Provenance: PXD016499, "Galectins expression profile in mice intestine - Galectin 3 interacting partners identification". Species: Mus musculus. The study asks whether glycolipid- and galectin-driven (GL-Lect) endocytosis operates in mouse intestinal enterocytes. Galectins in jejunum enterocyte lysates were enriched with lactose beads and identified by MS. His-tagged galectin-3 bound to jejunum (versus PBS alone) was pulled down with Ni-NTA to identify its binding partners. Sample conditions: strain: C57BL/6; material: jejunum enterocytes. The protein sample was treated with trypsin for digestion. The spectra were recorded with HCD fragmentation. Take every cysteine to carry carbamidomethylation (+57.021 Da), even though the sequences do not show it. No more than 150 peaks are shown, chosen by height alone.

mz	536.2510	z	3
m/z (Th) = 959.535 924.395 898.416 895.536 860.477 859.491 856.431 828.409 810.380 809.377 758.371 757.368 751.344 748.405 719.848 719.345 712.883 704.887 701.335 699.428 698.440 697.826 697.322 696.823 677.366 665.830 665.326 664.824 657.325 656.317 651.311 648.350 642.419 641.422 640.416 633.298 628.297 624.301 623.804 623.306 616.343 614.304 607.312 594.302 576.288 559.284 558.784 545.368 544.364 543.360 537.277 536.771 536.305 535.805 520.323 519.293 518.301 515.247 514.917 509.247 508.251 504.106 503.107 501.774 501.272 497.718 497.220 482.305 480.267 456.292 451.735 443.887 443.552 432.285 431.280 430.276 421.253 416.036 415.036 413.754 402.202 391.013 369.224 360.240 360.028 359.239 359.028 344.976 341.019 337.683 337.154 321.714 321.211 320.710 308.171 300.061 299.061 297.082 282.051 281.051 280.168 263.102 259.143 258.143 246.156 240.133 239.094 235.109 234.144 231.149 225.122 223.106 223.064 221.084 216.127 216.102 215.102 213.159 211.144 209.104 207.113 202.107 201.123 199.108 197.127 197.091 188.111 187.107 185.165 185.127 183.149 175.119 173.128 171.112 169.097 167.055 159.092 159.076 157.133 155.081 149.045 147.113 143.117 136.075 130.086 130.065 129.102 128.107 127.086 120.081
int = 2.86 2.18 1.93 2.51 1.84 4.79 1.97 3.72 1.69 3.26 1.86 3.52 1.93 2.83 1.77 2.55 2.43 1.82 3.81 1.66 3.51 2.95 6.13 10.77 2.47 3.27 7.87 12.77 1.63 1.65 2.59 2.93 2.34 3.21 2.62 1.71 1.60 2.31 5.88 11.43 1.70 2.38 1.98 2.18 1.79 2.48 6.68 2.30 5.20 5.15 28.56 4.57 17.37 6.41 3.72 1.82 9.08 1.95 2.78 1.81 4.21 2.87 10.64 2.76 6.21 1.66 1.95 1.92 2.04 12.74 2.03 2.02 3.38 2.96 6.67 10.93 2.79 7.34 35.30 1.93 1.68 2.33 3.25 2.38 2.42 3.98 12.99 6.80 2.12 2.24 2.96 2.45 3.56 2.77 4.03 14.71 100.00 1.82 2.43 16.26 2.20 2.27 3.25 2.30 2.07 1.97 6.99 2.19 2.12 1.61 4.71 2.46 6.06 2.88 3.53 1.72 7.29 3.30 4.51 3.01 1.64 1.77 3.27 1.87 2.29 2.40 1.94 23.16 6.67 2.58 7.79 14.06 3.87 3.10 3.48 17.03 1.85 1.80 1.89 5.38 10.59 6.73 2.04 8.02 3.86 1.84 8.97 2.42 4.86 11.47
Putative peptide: DVM[Oxidation]EDVVEDRLDR
Confidence in the match: highly likely, 90%
Calculated mass: 1605.7305 Da; Precursor error: +0.4 ppm; Matched intensity: 18%; Bonds covered: 9 of 12; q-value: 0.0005; Protein match: Syntaxin-binding protein 2 (Stxbp2, Q64324); Order not fixed by the main ion series: D1-V2, R10-D12
Peak identities:
175.12 y1
187.11 a2
188.11 a2 isotope
197.09 b2-18
215.10 b2
280.17 y4(2+)
337.68 y5(2+)
402.20 y6(2+)
451.74 y7(2+)
501.27 y8(2+)
501.77 y8(2+) isotope
514.92 precursor-64(3+)
515.25 precursor-64(3+) isotope
558.78 y9(2+)
559.28 y9(2+) isotope
614.30 y10-18(2+)
623.31 y10(2+)
623.80 y10(2+) isotope
624.30 y10(2+) 2nd isotope
664.82 y11-64(2+)
665.33 y11-64(2+) isotope
665.83 y11-64(2+) 2nd isotope
696.82 y11(2+)
697.32 y11(2+) isotope
697.83 y11(2+) 2nd isotope